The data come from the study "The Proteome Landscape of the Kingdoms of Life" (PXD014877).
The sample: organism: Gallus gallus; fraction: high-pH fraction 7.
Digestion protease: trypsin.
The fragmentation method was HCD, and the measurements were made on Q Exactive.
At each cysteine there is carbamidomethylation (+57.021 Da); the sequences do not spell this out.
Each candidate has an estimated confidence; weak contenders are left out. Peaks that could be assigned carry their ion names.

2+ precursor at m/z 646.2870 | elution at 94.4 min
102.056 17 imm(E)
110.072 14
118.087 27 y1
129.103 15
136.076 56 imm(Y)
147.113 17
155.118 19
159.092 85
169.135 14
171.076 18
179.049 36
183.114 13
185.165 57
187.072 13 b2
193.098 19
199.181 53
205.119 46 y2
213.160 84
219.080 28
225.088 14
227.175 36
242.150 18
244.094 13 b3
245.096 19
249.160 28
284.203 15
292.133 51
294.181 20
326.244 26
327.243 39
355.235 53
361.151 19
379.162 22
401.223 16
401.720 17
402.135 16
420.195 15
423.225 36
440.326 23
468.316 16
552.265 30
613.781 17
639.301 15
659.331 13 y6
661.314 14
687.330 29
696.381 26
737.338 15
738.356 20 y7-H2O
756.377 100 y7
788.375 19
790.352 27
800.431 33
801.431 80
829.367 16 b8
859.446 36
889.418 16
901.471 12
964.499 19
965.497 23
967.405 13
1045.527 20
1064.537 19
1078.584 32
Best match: ADGYEPPVQ[Deamidated]ESV
ID confidence: 0.95
Chemical formula: C56H82N12O23; Error: -1.6 ppm; Explained intensity: 18%; Bonds covered: 7 of 11